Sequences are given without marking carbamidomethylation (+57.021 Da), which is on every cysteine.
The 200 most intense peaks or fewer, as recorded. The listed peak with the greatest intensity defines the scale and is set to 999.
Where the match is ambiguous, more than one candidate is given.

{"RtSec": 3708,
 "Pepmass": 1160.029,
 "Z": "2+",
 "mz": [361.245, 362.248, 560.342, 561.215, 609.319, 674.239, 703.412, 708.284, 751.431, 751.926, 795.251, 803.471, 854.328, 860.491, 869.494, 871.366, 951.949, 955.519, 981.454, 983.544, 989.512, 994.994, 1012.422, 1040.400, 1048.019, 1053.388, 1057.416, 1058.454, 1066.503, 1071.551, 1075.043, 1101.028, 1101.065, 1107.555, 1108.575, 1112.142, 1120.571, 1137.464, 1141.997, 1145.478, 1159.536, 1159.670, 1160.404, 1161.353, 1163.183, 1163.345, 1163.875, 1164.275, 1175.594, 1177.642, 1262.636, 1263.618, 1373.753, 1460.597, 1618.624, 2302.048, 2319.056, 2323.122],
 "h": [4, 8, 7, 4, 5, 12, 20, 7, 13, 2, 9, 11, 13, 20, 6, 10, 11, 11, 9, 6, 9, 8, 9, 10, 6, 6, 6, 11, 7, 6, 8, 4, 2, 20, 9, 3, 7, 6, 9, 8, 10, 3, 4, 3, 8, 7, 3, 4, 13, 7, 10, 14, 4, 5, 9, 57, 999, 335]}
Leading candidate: TSGNGGSFYWSGEEGTGNAVTLK (90%)
Mods: none
Elemental formula: C100H147N27O37
Calculated monoisotopic mass: 2318.0451 Da
Share of listed intensity explained: 4%
Order not shown by the fragments: T1-G5, G6-Y9, G12-E14, T16-V20, T21-K23
Marked peaks:
mz,ion
361.25,y3
803.47,y8
860.49,y9
871.37,b9
951.95,y18++
1175.59,y12
1262.64,y13

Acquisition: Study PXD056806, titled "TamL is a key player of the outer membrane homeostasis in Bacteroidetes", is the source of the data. Derived from Flavobacterium johnsoniae. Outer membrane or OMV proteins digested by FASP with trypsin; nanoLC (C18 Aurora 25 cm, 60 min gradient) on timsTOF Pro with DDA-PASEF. Sample conditions: medium: CYE medium. The proteins underwent trypsin digestion. Spectra from timsTOF Pro.